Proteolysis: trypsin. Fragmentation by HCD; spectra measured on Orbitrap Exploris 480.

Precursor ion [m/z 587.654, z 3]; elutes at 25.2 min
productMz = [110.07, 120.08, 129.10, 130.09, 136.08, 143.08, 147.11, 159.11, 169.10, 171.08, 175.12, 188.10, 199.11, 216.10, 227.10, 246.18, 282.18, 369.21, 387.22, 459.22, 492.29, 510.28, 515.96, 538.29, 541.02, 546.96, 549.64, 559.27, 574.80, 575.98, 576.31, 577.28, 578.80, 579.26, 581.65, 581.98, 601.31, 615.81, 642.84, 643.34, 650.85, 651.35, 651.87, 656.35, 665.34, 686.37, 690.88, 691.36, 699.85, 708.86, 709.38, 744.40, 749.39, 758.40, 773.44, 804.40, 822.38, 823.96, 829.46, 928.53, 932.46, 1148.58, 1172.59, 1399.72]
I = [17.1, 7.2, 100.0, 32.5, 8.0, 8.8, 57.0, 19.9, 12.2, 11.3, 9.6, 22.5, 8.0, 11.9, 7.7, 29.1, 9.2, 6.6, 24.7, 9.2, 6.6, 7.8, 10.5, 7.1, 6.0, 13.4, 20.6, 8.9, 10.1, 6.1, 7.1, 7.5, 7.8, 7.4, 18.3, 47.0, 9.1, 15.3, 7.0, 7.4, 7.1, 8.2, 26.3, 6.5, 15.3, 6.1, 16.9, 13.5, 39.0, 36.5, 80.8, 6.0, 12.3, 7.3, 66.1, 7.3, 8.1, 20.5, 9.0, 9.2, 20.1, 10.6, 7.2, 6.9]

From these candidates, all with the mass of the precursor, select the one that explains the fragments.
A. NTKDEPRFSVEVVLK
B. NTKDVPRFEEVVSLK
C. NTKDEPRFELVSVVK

The answer is C, NTKDEPRFELVSVVK. b and y ions with a match: 7 for A, 7 for B and 13 for C.

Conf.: 0.99
Marked peaks:
ion	m/z
immonium F	120.08
y1-18	129.10
y1-17	130.09
y1	147.11
a2	188.10
int(EP-28)	199.11
b2	216.10
int(EP)	227.10
y2	246.18
b4	459.22
y13^3	515.96
y14^3	549.64
b9^2	559.27
prec-18^3	581.65
prec-17^3	581.98
b10^2	615.81
y11^2	651.87
b11^2	665.34
b12-18^2	699.85
b12^2	708.86
y12^2	709.38
b13-18^2	749.39
b13^2	758.40
y13^2	773.44
y14^2	823.96